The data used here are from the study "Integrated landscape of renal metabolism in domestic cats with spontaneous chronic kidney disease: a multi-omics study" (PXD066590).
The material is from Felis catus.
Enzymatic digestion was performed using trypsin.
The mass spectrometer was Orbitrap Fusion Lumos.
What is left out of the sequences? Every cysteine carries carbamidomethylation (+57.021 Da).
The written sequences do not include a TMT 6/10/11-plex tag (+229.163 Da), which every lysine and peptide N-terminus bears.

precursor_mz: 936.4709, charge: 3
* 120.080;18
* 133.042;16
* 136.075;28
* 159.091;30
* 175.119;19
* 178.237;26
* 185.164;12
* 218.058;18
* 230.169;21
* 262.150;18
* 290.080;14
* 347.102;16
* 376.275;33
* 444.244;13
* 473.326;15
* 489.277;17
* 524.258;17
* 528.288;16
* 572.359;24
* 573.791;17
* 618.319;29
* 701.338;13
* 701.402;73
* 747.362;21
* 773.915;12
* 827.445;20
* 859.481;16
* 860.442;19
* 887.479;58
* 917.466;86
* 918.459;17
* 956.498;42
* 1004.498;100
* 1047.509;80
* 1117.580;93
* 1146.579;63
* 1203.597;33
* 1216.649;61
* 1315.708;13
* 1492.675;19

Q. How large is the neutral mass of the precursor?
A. Subtract 1.00728 from the m/z and multiply the result by 3: 2806.391 Da.

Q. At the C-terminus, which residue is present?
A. It is arginine (R).

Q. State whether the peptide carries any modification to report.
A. No, there is none to report.

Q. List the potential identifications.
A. TLQEWCVGCEVVLSGIEEQVSR
Chance of being right: 99%

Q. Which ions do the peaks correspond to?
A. 175.119 is y1; 262.150 is y2; 489.277 is y4; 618.319 is y5; 747.362 is y6; 860.442 is y7; 917.466 is y8; 1004.498 is y9; 1117.580 is y10; 1216.649 is y11; 1315.708 is y12; 572.359 is b3; 701.402 is b4; 887.479 is b5; 1047.509 is b6; 1146.579 is b7; 1203.597 is b8; 1492.675 is b10; 859.481 is a5; 218.058 is internal GC; 290.080 is internal CE; 347.102 is internal GCE; 133.042 is imm. C(cam); 159.091 is imm. W; 230.169 is intact tag

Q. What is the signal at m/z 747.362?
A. m/z 747.362 is labelled y6, which refers to the last 6 residues (EEQVSR), charge 1+.

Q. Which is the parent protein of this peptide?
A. PCI domain-containing protein (COPS7A, A0ABI7YDA4), residues 173 to 194.